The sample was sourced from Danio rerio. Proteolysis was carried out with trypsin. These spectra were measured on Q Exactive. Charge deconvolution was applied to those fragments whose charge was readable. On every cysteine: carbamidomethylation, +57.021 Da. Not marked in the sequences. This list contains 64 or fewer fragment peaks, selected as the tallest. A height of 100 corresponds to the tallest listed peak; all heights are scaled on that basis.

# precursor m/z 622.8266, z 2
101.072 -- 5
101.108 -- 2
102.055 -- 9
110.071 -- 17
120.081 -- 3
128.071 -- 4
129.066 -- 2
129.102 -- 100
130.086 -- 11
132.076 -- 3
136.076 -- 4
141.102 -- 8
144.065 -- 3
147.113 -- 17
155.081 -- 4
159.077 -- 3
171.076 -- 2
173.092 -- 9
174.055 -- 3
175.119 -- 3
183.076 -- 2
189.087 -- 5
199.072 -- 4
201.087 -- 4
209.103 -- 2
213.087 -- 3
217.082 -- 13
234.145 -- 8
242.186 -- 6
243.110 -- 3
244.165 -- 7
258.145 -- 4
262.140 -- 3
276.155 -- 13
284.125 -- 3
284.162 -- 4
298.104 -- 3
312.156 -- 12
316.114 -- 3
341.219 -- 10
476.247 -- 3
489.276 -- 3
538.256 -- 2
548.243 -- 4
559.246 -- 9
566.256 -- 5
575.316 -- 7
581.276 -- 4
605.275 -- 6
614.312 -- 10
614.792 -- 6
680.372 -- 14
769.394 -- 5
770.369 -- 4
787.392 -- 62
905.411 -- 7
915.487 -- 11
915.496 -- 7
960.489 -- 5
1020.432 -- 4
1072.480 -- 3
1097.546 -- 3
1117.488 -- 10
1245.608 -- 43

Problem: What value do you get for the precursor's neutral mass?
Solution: By the relation M = (m/z − 1.00728) × 2, M is 1243.639 Da.

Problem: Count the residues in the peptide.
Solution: Length: 11 residues.

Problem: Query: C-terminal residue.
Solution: Lysine (K)

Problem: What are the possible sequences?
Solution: DTIKPDVNQSK (confidence 0.99)

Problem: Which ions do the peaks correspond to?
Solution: y1 at 147.113, y2 at 234.145, y4 at 476.247, y5 at 575.316, y7 at 787.392, y8 at 915.487, b2 at 217.082, y1-H2O at 129.102, y1-NH3 at 130.086, y7-NH3 at 770.369, b2-H2O at 199.072, b3-H2O at 312.156, a2 at 189.087, parent-NH3(2+) at 614.312, imm Q at 101.072, imm K at 101.108

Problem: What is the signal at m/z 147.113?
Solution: Peak at m/z 147.113, assigned y1: the last residue (K), charge 1+.

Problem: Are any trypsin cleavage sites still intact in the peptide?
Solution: No, none.